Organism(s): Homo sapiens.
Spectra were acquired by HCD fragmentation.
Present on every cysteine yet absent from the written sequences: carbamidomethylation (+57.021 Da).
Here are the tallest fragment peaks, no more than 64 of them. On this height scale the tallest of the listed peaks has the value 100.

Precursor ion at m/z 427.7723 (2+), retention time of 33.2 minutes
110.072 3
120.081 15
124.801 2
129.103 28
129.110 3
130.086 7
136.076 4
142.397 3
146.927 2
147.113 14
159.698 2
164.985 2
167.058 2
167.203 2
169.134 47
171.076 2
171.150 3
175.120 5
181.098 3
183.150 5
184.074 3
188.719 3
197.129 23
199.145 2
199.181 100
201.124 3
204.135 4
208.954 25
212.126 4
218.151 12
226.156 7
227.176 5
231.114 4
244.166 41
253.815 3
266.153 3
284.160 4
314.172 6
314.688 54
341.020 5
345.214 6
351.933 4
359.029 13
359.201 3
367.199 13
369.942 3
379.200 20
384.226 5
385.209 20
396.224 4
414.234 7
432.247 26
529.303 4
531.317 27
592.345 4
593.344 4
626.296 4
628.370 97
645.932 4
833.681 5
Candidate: LIPVSTPK
Match confidence: almost certain, 99%
Modified residues: none | Calculated mass: 853.5273 Da | Precursor mass error: +3.2 ppm | Matched intensity: 70% | Backbone bonds with an ion: 6 of 7 | Source protein: 2-phosphoxylose phosphatase 1 (PXYLP1, Q8TE99) | Organism: Homo sapiens | Measured neutral mass: 853.530 Da | Residues whose order the peaks leave open: none
Peaks accounted for: [(129.10, "y1-H2O"), (130.09, "y1-NH3"), (147.11, "y1"), (169.13, "int(PV-CO)"), (197.13, "int(PV)"), (199.18, "a2"), (226.16, "y2-H2O"), (227.18, "b2"), (244.17, "y2"), (266.15, "int(PVS-H2O)"), (284.16, "int(PVS)"), (314.69, "y6 2+"), (345.21, "y3"), (385.21, "int(PVST)"), (414.23, "y4-H2O"), (432.25, "y4"), (531.32, "y5"), (628.37, "y6")]